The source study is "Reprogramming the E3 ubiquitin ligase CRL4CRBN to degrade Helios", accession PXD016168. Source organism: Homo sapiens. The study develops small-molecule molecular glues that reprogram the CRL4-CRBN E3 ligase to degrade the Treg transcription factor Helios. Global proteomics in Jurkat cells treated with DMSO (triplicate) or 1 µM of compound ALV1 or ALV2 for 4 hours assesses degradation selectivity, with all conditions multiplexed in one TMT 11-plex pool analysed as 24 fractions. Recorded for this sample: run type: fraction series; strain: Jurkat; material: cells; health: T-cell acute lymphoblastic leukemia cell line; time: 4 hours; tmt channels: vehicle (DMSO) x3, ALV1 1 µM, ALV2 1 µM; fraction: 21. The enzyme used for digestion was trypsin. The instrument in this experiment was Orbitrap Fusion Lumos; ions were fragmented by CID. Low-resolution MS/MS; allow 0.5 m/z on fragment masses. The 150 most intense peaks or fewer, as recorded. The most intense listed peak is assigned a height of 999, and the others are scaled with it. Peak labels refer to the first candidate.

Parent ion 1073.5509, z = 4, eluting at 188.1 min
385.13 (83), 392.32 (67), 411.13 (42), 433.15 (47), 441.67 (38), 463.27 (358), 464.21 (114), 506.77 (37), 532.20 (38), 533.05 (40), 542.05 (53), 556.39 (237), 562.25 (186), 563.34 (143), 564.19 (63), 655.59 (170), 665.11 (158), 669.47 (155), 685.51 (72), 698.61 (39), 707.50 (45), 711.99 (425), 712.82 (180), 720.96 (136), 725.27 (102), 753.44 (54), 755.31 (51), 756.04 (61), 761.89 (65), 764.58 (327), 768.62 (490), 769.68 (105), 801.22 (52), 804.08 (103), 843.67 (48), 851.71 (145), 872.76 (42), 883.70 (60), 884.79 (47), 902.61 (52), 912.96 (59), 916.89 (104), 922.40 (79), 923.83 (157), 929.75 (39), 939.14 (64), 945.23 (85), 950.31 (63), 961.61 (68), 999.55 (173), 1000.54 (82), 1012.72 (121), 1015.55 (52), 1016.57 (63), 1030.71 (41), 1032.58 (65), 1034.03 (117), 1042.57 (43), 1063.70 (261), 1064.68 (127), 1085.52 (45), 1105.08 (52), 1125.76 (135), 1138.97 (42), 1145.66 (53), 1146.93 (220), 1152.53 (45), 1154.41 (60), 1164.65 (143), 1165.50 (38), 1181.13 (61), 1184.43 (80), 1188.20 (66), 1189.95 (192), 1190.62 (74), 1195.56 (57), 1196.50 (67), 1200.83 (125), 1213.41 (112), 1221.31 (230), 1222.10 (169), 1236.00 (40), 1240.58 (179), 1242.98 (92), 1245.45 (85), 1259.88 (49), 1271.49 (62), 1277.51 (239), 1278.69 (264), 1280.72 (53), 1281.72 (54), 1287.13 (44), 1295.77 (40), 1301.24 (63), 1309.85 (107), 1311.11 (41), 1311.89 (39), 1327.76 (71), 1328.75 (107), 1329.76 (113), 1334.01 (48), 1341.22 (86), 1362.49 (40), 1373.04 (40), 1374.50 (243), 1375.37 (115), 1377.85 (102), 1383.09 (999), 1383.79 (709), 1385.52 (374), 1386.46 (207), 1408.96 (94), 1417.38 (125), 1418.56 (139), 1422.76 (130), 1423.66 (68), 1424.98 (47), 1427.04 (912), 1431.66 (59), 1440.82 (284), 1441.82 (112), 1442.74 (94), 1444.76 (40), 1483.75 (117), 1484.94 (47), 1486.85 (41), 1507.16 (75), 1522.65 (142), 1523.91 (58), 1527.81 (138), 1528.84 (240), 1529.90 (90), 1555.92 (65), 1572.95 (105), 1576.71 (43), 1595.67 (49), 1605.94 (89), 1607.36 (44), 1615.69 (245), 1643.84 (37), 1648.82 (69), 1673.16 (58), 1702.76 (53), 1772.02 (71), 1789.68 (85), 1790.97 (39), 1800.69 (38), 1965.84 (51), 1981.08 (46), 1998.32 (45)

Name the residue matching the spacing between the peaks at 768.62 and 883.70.
Difference 115.08, in line with aspartate (D) (residue mass 115.03).

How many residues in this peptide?
Residues: 36.

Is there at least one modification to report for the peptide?
Yes. Mods: a TMT 6/10/11-plex tag on the N-terminus, carbamidomethylation on C17 and carbamidomethylation on C34.

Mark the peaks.
392.32 -> y3, 463.27 -> y4, 562.25 -> y5, 725.27 -> y6, 1063.70 -> y9, 1164.65 -> y10, 1522.65 -> y13, 761.89 -> y13^2, 1221.31 -> y21^2, 1277.51 -> y22^2, 1383.09 -> y24^2, 556.39 -> b3, 669.47 -> b4, 768.62 -> b5, 883.70 -> b6, 1012.72 -> b7, 1125.76 -> b8, 1240.58 -> b9, 1327.76 -> b10, 1440.82 -> b11, 720.96 -> b11^2, 1527.81 -> b12, 764.58 -> b12^2, 1385.52 -> b23^2, 1576.71 -> y14-17, 1417.38 -> y25-18^2, 1422.76 -> b11-18, 1981.08 -> b16-17, 1605.94 -> b27-18^2, 464.21 -> y4 13C, 769.68 -> b5 13C, 1064.68 -> y9 13C, 1165.50 -> y10 13C, 1423.66 -> b11-18 13C, 1441.82 -> b11 13C

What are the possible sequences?
[TMT6plex]-NLVLVDELDSLSPILFC[Carbamidomethyl]QIADLANEDTPQLYVAC[Carbamidomethyl]GR (very high, 99%)

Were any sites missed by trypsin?
Zero.

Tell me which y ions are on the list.
y3, y4, y5, y6, y9, y10, y13, y21, y22 and y24.

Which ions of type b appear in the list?
b3, b4, b5, b6, b7, b8, b9, b10, b11, b12 and b23.